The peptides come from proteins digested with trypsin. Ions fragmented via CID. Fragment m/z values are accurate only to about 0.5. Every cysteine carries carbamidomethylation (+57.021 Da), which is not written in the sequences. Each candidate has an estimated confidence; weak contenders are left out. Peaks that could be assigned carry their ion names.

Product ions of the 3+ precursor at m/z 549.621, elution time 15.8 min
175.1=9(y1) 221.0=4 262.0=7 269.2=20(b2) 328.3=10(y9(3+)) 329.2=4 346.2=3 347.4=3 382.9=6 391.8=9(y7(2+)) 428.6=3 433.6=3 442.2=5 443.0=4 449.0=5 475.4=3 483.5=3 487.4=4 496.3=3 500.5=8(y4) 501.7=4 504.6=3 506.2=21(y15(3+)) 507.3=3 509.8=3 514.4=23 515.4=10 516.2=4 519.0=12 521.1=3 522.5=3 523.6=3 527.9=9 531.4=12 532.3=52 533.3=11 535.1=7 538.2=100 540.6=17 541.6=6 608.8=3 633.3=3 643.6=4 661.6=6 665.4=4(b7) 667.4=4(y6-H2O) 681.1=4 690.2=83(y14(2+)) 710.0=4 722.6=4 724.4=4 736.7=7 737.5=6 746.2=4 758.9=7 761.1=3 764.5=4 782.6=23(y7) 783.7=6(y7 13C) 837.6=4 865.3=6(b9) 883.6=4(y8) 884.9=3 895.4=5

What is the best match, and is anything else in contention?
MHGGGPQVTPGKPLDR, probability 99%